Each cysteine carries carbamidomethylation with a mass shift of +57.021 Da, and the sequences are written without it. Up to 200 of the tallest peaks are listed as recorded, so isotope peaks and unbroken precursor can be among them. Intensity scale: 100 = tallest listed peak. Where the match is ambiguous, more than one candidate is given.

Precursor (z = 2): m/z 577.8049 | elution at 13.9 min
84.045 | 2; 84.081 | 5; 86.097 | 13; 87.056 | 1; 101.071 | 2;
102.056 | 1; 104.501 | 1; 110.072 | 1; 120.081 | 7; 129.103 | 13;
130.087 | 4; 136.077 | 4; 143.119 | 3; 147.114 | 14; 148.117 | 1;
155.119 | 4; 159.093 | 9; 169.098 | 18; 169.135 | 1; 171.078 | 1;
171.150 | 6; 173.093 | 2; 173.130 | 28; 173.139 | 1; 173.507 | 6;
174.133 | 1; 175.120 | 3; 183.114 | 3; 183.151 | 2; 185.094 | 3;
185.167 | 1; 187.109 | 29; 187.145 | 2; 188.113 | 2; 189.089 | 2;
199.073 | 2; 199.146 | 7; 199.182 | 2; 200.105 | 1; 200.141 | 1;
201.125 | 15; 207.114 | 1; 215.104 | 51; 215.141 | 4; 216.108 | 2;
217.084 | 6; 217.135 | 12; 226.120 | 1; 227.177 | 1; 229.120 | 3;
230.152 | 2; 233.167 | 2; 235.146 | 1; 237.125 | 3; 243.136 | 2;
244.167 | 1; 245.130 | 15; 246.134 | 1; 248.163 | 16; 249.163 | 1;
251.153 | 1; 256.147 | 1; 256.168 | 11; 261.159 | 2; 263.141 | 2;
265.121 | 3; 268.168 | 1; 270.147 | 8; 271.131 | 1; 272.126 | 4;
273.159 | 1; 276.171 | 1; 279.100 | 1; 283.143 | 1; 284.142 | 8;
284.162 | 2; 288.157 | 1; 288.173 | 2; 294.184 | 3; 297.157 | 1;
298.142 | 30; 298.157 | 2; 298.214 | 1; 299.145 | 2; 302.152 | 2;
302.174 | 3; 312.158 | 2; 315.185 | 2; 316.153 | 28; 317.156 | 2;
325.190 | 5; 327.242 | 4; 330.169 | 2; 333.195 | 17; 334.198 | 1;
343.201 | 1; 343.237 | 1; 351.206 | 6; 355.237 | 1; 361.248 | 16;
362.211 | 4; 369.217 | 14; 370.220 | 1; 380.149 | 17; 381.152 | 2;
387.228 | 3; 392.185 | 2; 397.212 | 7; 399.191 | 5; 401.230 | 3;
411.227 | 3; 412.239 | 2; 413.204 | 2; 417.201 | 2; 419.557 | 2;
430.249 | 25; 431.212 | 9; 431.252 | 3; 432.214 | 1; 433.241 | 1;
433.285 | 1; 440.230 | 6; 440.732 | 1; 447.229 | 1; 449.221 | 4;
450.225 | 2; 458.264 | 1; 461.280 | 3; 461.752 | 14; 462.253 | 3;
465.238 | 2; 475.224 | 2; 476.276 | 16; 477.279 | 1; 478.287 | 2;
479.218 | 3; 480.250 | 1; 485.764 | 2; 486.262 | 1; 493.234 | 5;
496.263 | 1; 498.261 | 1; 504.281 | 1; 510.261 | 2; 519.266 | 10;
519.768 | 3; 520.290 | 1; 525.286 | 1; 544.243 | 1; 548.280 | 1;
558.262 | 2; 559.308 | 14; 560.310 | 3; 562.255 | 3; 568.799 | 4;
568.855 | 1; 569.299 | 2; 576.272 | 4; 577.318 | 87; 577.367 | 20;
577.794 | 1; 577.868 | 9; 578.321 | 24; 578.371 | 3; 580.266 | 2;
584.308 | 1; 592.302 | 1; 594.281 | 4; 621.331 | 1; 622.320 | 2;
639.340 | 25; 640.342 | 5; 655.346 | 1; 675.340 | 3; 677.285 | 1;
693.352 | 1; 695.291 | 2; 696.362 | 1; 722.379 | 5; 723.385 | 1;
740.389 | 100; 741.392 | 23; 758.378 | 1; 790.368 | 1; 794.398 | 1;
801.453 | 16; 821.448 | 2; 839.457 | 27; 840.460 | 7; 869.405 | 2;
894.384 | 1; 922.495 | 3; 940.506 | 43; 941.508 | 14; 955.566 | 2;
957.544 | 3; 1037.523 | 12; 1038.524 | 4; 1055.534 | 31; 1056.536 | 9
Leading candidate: VDTVTYDLTK
ID confidence: 0.99
Not ruled out: nothing close
Modified residues: none
Molecular formula: C51H83N11O19
Mass error: +7.4 ppm
Matched intensity: 57%
Bond coverage: 9 of 9
Taxon: Saccharomyces cerevisiae
Order taken from the database: none
Annotation:
* 740.39 = y6
* 215.10 = b2
* 940.51 = y8
* 1055.53 = y9
* 298.14 = b3-H2O
* 187.11 = a2
* 173.13 = internal TV-CO
* 316.15 = b3
* 839.46 = y7
* 639.34 = y5
* 741.39 = y6+i
* 380.15 = internal TYD
* 476.28 = y4
* 361.25 = y3
* 248.16 = y2
* 201.13 = internal TV
* 941.51 = y8+i
* 461.75 = y8-H2O²⁺
* 147.11 = y1
* 86.10 = imm L/I
* 129.10 = y1-H2O
* 1037.52 = y9-H2O
* 519.27 = y9-H2O²⁺
* 1056.54 = y9+i
* 840.46 = y7+i
* 397.21 = b4-H2O
* 217.08 = internal DT
* 493.23 = internal TYDL
* 640.34 = y5+i
* 84.08 = imm K-NH3
* 722.38 = y6-H2O
* 130.09 = y1-NH3
* 568.80 = precursor-H2O²⁺
* 215.14 = internal LT
* 136.08 = imm Y
* 1038.52 = y9-H2O+i
* 519.77 = y9-H2O²⁺+i
* 265.12 = internal TY
* 183.11 = internal TV-H2O
* 922.50 = y8-H2O
* 462.25 = y8-H2O²⁺+i
* 479.22 = internal VTYD
* 302.17 = internal TVT
* 237.13 = internal TY-CO
* 411.23 = y7-H2O²⁺
* 229.12 = internal DL
* 230.15 = y2-H2O
* 284.16 = internal TVT-H2O
* 465.24 = internal TVTY
* 417.20 = internal DTVT
* 299.15 = b3-H2O+i
* 199.07 = internal DT-H2O
* 330.17 = internal DLT
* 622.32 = y5-NH3
* 381.15 = internal TYD+i
* 189.09 = internal DT-CO
* 392.19 = internal YDL
* 216.11 = b2+i
* 187.15 = internal LT-CO
* 188.11 = a2+i
* 312.16 = internal DLT-H2O
* 317.16 = b3+i
* 821.45 = y7-H2O
* 569.30 = precursor-H2O²⁺+i
* 477.28 = y4+i
* 498.26 = b5-H2O
* 343.24 = y3-H2O
* 723.39 = y6-H2O+i
* 174.13 = internal TV-CO+i
* 279.10 = internal YD
* 621.33 = y5-H2O
* 458.26 = y4-H2O
* 288.16 = a3
* 148.12 = y1+i
* 249.16 = y2+i

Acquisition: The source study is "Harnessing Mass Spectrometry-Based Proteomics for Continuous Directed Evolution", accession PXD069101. Sample origin: Saccharomyces cerevisiae. Yeast OrthoRep populations carrying the Arabidopsis methionine synthases AtMS1 or AtMS2 were continuously evolved under rising selenomethionine in methionine-free medium. Label-free untargeted proteomics compared evolved with unevolved (starter) populations of each enzyme to assess target enzyme abundance and host methionine metabolic adaptation. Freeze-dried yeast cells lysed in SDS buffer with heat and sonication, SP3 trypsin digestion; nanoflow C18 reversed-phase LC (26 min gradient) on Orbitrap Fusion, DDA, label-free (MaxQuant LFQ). Experimental condition: method: nano C18 LC, Orbitrap Fusion DDA, label-free. Digested with trypsin. Fragmented using HCD.